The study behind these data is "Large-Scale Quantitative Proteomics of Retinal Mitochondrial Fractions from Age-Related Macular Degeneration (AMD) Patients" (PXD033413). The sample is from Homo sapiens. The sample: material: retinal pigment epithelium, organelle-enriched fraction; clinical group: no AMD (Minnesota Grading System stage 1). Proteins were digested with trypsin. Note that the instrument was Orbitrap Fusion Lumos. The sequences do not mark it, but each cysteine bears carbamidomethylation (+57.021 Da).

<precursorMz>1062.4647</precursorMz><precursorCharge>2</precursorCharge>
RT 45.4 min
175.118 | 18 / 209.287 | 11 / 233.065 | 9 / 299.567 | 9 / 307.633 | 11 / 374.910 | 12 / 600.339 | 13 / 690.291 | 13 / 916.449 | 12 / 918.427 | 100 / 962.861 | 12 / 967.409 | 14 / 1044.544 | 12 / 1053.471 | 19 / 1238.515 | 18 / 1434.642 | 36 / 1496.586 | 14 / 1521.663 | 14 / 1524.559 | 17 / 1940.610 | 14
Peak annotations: y1 (175.118), y6 (600.339), b6 (690.291), y18(2+) (918.427), y19-NH3(2+) (967.409), precursor-H2O(2+) (1053.471), y12 (1238.515), y14 (1434.642), a14 (1496.586), b14 (1524.559)
Best match: (+42.01)-MDSGTRPVGSCCSSPAGLSR
Posterior probability: 0.90
Theoretical neutral mass: 2122.9194 Da; Intensity explained: 69%; Cleavages seen: 5 of 19; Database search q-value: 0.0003